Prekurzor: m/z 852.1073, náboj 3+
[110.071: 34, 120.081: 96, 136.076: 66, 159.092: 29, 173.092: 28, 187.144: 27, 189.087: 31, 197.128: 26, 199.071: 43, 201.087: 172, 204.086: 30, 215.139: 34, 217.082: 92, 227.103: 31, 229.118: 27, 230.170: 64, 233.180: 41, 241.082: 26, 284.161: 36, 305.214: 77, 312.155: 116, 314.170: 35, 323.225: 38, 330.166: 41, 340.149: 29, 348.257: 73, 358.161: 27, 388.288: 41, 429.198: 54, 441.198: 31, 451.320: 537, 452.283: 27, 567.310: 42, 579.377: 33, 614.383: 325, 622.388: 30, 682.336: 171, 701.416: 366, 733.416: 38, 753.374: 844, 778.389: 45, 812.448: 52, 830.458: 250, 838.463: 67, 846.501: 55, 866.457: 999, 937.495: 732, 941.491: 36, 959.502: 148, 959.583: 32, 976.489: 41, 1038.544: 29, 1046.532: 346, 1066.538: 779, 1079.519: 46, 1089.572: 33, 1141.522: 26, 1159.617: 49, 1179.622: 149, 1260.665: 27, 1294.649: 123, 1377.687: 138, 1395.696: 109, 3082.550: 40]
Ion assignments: 120.081 is imm F | 136.076 is imm Y | 173.092 is internal AE-28 | 187.144 is internal TL-28 | 189.087 is internal DT-28 | 197.128 is internal TL-18 | 199.071 is internal DT-18 | 201.087 is internal AE | 215.139 is internal TL | 217.082 is internal DT | 229.118 is internal LD | 305.214 is cleaved tag | 312.155 is internal LDT-18 | 314.170 is internal IAE | 330.166 is internal LDT | 340.149 is internal ELD-18 | 358.161 is internal ELD | 429.198 is internal AELD | 451.320 is y1 | 452.283 is b1 | 567.310 is b2 | 614.383 is y2 | 682.336 is b3 | 701.416 is y3 | 753.374 is b4 | 812.448 is y4-18 | 830.458 is y4 | 838.463 is a5 | 866.457 is b5 | 937.495 is b6 | 941.491 is y5-18 | 959.502 is y5 | 1038.544 is a7 | 1046.532 is y6 | 1066.538 is b7 | 1159.617 is y7 | 1179.622 is b8 | 1260.665 is y8 | 1294.649 is b9 | 1377.687 is b10-18 | 1395.696 is b10
First choice: (tmtpro)-FDDAIAELDTLSEESYK(tmtpro)
Confidence: 99%
Mods: a TMTpro tag on the N-terminus and a TMTpro tag on K17; Precursor mass error: +0.7 ppm; Explained intensity: 89%; Cleavages seen: 16 of 16; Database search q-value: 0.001; Measured neutral mass: 2553.300 Da; Termini: one end was not made by the enzyme; Residues whose order the peaks leave open: none

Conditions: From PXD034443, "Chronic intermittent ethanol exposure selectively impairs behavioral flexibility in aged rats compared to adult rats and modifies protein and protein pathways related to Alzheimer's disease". Source species: Rattus norvegicus. Sample details: material: hippocampus; time: aged (70 weeks old at start); tmt mix: ethanol gavage and water gavage rats; fraction: 16. Cleaved with trypsin. The data come from Q Exactive HF.